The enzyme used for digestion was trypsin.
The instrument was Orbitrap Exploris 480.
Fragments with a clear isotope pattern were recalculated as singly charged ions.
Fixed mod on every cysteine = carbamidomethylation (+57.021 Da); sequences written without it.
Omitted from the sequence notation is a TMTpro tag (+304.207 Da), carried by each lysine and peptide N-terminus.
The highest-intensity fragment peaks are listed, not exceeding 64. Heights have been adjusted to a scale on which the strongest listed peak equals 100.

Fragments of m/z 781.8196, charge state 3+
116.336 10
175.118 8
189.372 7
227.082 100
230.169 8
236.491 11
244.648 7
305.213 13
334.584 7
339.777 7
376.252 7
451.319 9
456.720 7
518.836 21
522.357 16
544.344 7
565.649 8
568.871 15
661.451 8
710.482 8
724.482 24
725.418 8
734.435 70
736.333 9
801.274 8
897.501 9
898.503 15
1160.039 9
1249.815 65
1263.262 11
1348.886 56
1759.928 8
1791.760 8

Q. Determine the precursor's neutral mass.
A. Multiplying (m/z − 1.00728) by 3 gives a neutral mass of 2342.437 Da.

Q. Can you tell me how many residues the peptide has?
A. 13 residues.

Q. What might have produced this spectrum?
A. ALKDVLVVYPDAK
ID confidence: 0.99

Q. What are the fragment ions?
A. y(1) (451.319), y(2) (522.357), y(4) (734.435), y(5) (897.501), b(1) (376.252), b(4)++ (518.836), intact tag (305.213)